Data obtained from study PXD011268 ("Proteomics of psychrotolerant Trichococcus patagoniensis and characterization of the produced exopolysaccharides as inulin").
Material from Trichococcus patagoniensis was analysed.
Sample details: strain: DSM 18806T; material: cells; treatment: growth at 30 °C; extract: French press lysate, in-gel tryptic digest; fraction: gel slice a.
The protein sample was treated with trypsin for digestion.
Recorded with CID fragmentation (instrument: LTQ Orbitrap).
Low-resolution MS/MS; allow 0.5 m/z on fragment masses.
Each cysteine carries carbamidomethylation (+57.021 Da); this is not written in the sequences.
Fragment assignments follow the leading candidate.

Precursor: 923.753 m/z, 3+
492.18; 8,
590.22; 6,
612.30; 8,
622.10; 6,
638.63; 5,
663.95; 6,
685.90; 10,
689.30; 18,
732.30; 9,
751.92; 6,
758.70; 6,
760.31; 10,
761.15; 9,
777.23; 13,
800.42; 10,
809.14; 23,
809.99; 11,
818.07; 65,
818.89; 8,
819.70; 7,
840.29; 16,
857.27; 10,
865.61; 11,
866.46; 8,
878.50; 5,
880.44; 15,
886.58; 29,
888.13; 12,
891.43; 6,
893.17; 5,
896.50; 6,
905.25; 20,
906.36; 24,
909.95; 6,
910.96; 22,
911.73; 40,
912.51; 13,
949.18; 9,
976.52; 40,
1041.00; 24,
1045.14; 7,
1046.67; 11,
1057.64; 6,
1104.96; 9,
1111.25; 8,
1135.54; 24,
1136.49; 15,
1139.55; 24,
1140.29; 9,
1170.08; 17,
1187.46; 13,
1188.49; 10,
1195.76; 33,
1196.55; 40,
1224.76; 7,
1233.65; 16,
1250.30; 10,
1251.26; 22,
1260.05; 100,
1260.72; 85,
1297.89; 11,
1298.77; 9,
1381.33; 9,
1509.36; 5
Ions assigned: 689.30 [y5], 949.18 [y7 +ME], 1135.54 [y8 +W], 1250.30 [y9 +D], 1381.33 [y10 +M], 1046.67 [y17++], 1111.25 [y18++ +E], 1139.55 [y19++ +G], 1195.76 [y20++ +I], 1260.05 [y21++ +K], 492.18 [b4], 1260.72 [b12], 818.07 [b15++ +QMD], 910.96 [b16++ +W], 976.52 [b17++ +M], 1041.00 [b18++ +E], 1104.96 [b19++ +Q], 1233.65 [b21++ +EQ], 1297.89 [b22++ +E], 800.42 [y6-H2O], 1251.26 [y21-H2O++], 685.90 [b13-H2O++], 809.14 [b15-H2O++], 1224.76 [b21-H2O++], 760.31 [b14++ or y19+++], 1136.49 [y8 isotope]
Assignment: IHKIGETHEGASQMDWMEQEQER, 99%
Modifications: none | Chemical formula: C115H177N35O41S2 | Calculated mass: 2768.2283 Da | Explained intensity: 58% | Cleavages seen: 15 of 22 | Order taken from the database: I1-H2, T7-S12, E20-Q21